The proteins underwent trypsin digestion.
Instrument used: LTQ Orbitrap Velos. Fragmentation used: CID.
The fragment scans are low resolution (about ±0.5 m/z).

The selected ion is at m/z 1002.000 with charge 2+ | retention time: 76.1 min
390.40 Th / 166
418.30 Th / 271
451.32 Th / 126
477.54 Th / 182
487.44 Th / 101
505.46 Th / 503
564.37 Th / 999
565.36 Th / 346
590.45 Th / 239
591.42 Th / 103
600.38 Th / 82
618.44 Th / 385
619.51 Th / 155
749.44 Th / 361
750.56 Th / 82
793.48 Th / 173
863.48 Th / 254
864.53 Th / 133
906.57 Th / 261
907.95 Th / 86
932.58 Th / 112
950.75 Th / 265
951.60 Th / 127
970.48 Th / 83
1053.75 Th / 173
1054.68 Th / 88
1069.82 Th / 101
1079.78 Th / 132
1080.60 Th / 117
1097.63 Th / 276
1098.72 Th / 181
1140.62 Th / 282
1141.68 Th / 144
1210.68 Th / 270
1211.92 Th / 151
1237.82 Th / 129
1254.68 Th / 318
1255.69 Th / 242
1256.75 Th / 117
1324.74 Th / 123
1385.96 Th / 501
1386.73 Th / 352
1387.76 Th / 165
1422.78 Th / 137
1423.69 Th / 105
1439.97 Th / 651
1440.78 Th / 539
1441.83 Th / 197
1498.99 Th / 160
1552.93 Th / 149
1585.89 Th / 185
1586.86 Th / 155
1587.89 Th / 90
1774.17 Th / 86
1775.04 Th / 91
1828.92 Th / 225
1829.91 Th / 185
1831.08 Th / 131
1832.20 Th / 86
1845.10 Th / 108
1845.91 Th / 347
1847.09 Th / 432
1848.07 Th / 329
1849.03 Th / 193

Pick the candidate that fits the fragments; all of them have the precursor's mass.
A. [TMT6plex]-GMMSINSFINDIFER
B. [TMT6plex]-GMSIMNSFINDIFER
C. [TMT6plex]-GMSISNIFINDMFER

Chosen: B ([TMT6plex]-GMSIMNSFINDIFER). A count of matched b and y ions gives 18 for A, 22 for B and 13 for C.

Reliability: 0.99
Peak identities: 451.32: y_3, 564.37: y_4, 793.48: y_6, 906.57: y_7, 1053.75: y_8, 1140.62: y_9, 1254.68: y_10, 1385.96: y_11, 1585.89: y_13, 418.30: b_2, 505.46: b_3, 618.44: b_4, 749.44: b_5, 863.48: b_6, 1097.63: b_8, 1210.68: b_9, 1324.74: b_10, 1552.93: b_12, 1828.92: b_14, 487.44: b_3-H2O, 600.38: b_4-H2O, 932.58: b_7-H2O, 1422.78: b_11-NH3, 390.40: a_2, 590.45: a_4, 565.36: y_4 iso1, 619.51: b_4 iso1, 750.56: b_5 iso1, 864.53: b_6 iso1, 1054.68: y_8 iso1, 1098.72: b_8 iso1, 1141.68: y_9 iso1, 1255.69: y_10 iso1, 1423.69: b_11-NH3 iso1, 1586.86: y_13 iso1, 1829.91: b_14 iso1